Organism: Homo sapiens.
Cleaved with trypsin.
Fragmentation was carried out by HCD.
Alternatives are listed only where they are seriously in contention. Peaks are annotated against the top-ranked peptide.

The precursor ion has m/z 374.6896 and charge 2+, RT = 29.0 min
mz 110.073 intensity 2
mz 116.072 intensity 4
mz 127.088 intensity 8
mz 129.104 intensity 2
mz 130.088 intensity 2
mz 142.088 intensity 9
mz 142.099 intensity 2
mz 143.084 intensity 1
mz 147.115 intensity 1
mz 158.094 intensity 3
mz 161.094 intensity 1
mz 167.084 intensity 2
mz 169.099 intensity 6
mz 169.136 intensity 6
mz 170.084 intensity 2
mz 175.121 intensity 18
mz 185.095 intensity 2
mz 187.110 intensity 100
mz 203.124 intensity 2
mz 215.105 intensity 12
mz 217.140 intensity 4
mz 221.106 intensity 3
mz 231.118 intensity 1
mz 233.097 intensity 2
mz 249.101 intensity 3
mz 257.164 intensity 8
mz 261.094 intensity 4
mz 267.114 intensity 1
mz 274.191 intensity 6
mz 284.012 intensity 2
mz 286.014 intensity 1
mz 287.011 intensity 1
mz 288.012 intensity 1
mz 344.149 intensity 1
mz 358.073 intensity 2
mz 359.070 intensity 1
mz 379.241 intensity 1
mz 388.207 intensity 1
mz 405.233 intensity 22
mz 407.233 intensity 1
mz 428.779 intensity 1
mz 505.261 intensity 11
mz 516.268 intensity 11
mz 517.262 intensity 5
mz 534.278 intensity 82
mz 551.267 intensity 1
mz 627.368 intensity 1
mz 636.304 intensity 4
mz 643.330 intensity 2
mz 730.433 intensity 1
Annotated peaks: y(1)-NH3 158.094, y(1) 175.121, a(2) 187.110, MV-CO internal 203.124, b(2) 215.105, MV internal 231.118, EM-CO internal 233.097, y(2)-NH3 257.164, EM internal 261.094, y(2) 274.191, b(3) 344.149, y(3)-NH3 388.207, y(3) 405.233, y(4)-H2O 516.268, y(4) 534.278
Assignment: DVEMVR - 90%
Protein match: NF-kappa-B inhibitor beta (NFKBIB, Q15653) | Organism: Homo sapiens | Precursor neutral mass: 747.365 Da | Order taken from the database: D1-V2